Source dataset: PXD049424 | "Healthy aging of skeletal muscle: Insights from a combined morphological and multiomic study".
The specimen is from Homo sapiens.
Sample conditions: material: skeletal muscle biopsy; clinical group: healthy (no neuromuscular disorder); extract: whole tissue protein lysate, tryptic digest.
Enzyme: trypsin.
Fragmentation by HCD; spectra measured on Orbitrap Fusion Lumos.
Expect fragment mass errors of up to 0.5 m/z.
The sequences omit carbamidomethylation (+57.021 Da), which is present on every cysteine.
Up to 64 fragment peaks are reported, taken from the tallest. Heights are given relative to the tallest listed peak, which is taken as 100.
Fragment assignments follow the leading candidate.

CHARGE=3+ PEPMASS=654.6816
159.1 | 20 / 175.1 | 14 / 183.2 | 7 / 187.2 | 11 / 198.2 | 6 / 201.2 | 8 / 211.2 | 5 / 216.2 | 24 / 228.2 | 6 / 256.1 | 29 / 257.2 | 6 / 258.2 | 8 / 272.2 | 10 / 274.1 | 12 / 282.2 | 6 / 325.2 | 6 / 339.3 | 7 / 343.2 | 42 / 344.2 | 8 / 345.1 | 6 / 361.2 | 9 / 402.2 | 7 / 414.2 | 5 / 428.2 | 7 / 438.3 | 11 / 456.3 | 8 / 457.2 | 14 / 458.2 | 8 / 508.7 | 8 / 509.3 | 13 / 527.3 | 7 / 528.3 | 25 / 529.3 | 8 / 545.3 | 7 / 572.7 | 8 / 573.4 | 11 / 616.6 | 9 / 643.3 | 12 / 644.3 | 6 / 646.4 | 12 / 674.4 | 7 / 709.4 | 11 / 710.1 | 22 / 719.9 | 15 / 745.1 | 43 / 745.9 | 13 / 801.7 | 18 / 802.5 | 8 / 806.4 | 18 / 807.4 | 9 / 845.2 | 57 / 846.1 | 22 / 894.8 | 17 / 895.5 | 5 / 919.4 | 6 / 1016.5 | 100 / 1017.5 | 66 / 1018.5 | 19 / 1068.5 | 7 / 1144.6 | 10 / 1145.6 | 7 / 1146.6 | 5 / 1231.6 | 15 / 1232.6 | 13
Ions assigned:
159.1 → W immonium
175.1 → b2
228.2 → y2-18
256.1 → b3-18
274.1 → b3
325.2 → y3-18
343.2 → y3
361.2 → b4
414.2 → y4
456.3 → b5-18
508.7 → y10^2
527.3 → b6-18
528.3 → y6
529.3 → y6 13C
545.3 → b6
572.7 → y11^2
616.6 → y12^2
643.3 → y7
644.3 → y7 13C
745.1 → y14^2
801.7 → y15^2 or b16-18^2
806.4 → y8
807.4 → y8 13C
845.2 → y16^2
894.8 → y17^2
919.4 → y9
1016.5 → y10
1017.5 → y10 13C
1144.6 → y11
1145.6 → y11 13C
1231.6 → y12
1232.6 → y12 13C
Candidates, best first: {"SSVSLAWSKPIYDGGAPVK": "near certain"}
Modifications: none
Molecular formula: C90H140N22O27
Intensity explained: 65%
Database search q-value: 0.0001
Protein match: Titin (TTN, Q8WZ42)
Location: 25944-25962
Observed mass: 1961.023 Da
Order not shown by the fragments: P17-K19